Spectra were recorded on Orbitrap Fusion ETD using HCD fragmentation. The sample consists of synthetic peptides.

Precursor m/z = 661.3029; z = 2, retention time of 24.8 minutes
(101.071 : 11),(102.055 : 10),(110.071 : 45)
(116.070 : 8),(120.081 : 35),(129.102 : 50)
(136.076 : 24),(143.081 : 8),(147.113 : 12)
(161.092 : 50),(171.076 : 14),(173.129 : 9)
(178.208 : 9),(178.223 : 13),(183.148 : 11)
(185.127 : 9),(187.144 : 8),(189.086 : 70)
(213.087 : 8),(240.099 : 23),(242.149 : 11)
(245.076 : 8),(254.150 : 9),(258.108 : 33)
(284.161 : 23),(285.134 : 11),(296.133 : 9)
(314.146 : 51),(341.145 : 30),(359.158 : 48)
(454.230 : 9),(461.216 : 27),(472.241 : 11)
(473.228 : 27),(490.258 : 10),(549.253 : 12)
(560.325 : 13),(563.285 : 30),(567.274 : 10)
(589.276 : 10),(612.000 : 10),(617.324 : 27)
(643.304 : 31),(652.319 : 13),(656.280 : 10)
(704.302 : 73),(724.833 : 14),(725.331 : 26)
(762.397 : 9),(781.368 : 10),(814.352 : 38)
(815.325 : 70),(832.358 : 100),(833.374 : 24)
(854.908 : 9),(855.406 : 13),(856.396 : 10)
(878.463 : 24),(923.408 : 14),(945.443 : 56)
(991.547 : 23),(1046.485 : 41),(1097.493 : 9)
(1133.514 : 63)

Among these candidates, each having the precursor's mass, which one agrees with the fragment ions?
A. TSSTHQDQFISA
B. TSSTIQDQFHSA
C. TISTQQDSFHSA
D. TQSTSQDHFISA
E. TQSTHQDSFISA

Pick B, TSSTIQDQFHSA. The counts of b and y ions that match are 6 for A, 12 for B, 2 for C, 0 for D and 0 for E.

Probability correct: 99%
Peak assignments: 101.071 [immonium Q]; 110.071 [immonium H]; 120.081 [immonium F]; 161.092 [a2+]; 171.076 [b2-H2O+]; 189.086 [b2+]; 242.149 [int(IQ)]; 258.108 [b3-H2O+]; 285.134 [int(FH)]; 296.133 [y3-H2O+]; 314.146 [y3+]; 359.158 [b4-H2O+]; 461.216 [y4+]; 472.241 [b5-H2O+]; 473.228 [y8++]; 490.258 [b5+]; 567.274 [y10++]; 589.276 [y5+]; 652.319 [p-H2O++]; 704.302 [y6+]; 814.352 [y7-H2O+]; 815.325 [y7-NH3+]; 832.358 [y7+]; 833.374 [y7+ iso1]; 945.443 [y8+]; 1046.485 [y9+]; 1133.514 [y10+]